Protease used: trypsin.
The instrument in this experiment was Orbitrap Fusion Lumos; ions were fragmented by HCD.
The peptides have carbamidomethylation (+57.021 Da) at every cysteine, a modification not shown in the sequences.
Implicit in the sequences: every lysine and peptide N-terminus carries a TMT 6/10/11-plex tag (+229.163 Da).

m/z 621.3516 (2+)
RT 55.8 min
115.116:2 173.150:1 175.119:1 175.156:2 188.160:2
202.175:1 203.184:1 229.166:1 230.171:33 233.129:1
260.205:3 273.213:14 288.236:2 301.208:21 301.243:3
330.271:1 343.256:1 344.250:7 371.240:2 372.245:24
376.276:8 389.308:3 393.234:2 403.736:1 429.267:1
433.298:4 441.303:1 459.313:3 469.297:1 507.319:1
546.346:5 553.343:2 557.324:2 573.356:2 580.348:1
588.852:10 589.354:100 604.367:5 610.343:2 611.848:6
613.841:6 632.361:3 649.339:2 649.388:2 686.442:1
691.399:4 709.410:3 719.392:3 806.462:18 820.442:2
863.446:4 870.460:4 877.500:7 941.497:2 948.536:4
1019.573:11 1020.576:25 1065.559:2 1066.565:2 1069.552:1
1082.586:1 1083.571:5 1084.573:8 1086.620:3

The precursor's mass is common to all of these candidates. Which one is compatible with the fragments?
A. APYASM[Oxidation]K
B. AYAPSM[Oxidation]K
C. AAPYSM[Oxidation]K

AAPYSM[Oxidation]K (C). b and y ions matched in the spectrum: 6 for A, 6 for B and 9 for C.

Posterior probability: 99%
Labelled peaks: cleaved tag = 230.171, a1 = 273.213, b1 = 301.208, a2 = 344.250, b2 = 372.245, y1 = 376.276, a3 = 441.303, y2-CH4SO = 459.313, b3 = 469.297, y3-CH4SO = 546.346, parent-CH4SO 2+ = 589.354, a4 = 604.367, y3 = 610.343, b4 = 632.361, a5 = 691.399, y4-CH4SO = 709.410, b5 = 719.392, y5-CH4SO = 806.462, y5 = 870.460, y6-CH4SO = 877.500, y6 = 941.497